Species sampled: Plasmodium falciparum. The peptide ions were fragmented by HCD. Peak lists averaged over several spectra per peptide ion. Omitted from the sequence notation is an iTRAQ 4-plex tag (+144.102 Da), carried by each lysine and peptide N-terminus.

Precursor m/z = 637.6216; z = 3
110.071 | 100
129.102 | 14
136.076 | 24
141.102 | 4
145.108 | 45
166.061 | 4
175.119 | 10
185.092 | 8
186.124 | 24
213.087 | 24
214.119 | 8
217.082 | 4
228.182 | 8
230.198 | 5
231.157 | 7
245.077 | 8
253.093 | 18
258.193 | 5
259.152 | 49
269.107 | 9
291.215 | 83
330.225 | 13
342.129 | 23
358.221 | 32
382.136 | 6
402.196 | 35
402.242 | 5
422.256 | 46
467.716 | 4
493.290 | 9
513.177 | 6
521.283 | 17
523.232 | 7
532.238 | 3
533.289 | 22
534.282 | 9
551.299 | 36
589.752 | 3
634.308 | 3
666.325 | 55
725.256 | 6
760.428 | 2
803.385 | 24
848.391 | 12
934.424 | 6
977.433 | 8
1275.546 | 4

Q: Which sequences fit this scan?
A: NVYDPDEMHDEMK - confident, 99%

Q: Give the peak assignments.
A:
| m/z | ion |
|---|---|
| 110.071 | imm(H) |
| 136.076 | imm(Y) |
| 145.108 | whole tag |
| 185.092 | int. DP-CO |
| 213.087 | int. DP |
| 217.082 | int. DE-CO |
| 231.157 | a1 |
| 245.077 | int. DE |
| 253.093 | int. HD |
| 259.152 | b1 |
| 269.107 | int. MH |
| 291.215 | y1 |
| 330.225 | a2 |
| 342.129 | int. PDE |
| 358.221 | b2 |
| 382.136 | int. HDE |
| 402.196 | y5^2 |
| 422.256 | y2 |
| 467.716 | y6^2 |
| 493.290 | a3 |
| 513.177 | int. DEMH |
| 521.283 | b3 |
| 523.232 | y7-H2O^2 |
| 532.238 | y7^2 |
| 533.289 | y3-H2O |
| 551.299 | y3 |
| 589.752 | y8^2 |
| 666.325 | y4 |
| 725.256 | int. PDEMHD |
| 803.385 | y5 |
| 848.391 | b6 |
| 934.424 | y6 |
| 977.433 | b7 |
| 1275.546 | y9 |